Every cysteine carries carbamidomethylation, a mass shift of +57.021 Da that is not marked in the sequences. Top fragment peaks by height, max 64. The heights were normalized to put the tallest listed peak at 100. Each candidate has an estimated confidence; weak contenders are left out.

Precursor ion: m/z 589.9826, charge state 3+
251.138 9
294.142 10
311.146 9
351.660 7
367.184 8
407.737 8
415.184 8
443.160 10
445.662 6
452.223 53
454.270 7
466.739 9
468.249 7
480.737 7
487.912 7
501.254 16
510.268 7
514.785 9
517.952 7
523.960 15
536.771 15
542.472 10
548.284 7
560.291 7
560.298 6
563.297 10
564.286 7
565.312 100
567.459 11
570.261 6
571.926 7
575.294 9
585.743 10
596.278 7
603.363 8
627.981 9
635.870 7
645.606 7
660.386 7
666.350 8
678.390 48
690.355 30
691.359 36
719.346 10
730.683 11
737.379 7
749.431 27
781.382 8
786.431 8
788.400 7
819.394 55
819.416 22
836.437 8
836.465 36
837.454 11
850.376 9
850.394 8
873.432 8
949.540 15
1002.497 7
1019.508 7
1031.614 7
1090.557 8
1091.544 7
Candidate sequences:
#1 LHDPAGVEISAILYGGR | fairly high, 90%
Theoretical neutral mass: 1766.9315 Da; Mass error: -3.1 ppm; Cleavages seen: 7 of 16; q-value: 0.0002; From protein: Phosphoenolpyruvate carboxykinase [GTP] (pckG, A0ABY6HWC6); Position in protein: 412-428; Taxon: Candidatus Lokiarchaeum; Precursor neutral mass: 1766.926 Da; Order taken from the database: L1-V7, Y14-R17
Assignments: 452.223 = y(4), 466.739 = b(9)++, 501.254 = b(10)-H2O++, 510.268 = b(10)++, 536.771 = b(11)-H2O++, 548.284 = y(5)-NH3, 565.312 = y(5), 678.390 = y(6), 690.355 = b(7), 749.431 = y(7), 788.400 = b(16)-H2O++, 819.394 = b(8), 819.416 = y(16)-NH3++, 836.465 = y(8), 949.540 = y(9), 1019.508 = b(10), 1090.557 = b(11)

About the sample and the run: organism=Candidatus Lokiarchaeum ossiferum. Recorded for this sample: material: formaldehyde-crosslinked cell lysate; treatment: IgG beads (control); extract: immunoprecipitation, on-bead digest. The protein sample was treated with trypsin for digestion. Mass spectrometer: timsTOF HT.